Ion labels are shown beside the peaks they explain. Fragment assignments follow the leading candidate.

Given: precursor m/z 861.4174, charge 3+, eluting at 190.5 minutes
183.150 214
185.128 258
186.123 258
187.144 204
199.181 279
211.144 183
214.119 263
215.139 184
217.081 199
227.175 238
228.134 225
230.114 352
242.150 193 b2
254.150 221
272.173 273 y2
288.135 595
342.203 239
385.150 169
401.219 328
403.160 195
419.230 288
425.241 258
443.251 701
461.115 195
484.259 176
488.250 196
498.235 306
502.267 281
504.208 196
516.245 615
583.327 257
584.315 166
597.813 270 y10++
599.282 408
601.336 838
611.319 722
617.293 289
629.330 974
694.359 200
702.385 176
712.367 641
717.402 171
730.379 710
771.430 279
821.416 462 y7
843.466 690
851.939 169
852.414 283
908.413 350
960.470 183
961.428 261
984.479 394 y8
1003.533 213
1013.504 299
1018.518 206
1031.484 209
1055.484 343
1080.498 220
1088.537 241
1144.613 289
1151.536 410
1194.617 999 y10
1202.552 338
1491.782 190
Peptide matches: {"QLEPGVFSGSEAE(cam)PLYGDTYLPR": "15%", "QLE(cam)PGVFSGSEAEPLYGDTYLPR": "10%", "QLEPGVFSGSE(cam)AEPLYGDTYLPR": "10%"}
Neutral mass: 2581.230 Da

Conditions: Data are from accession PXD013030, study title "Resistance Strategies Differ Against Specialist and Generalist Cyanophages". The sample: organism: Synechococcus; treatment: cyanophage infection. Enzyme used for proteolysis: trypsin. Run on Q Exactive, fragmented with HCD.